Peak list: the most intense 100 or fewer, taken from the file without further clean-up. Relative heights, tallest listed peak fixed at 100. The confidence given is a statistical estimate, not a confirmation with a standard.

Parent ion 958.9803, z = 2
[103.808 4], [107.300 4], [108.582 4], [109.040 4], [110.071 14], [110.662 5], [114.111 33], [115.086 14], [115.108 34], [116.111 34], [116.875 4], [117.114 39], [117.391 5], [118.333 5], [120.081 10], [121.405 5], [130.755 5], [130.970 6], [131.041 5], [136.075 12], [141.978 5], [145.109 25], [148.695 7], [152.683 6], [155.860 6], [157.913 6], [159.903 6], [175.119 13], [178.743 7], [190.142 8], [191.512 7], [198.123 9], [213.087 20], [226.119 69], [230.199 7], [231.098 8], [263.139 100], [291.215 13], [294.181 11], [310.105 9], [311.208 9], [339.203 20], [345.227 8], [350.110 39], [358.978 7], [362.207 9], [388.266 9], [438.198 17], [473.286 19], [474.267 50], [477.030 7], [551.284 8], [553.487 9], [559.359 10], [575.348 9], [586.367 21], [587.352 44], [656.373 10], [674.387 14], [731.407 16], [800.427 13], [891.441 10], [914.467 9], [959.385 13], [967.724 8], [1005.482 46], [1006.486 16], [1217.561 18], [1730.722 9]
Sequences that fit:
1. (itraq4)-ISELSGC(cam)NPDPQIVPF, confident, 99%
Modified residues: an iTRAQ 4-plex tag on the N-terminus and carbamidomethylation on C7
Formula: C82[13C]3H133N20[15N]O27S
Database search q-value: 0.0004
Cleavage: one end was not made by the enzyme
Peaks accounted for:
  114.111 tag reporter
  115.108 tag reporter
  116.111 tag reporter
  117.114 tag reporter
  120.081 F immonium
  145.109 intact tag
  230.199 a1
  263.139 y2
  339.203 internal PQI
  345.227 b2
  362.207 y3
  438.198 internal PDPQ
  474.267 b3
  551.284 internal PDPQI
  559.359 a4
  587.352 b4
  656.373 b5-18
  674.387 b5
  731.407 b6
  891.441 b7
  1005.482 b8
  1006.486 b8 iso1
  1217.561 b10

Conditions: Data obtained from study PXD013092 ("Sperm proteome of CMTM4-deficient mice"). Material from Mus musculus was analysed. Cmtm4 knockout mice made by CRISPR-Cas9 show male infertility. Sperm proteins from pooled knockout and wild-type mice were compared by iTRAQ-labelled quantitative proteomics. The proteins were cleaved with trypsin. Instrument = Q Exactive.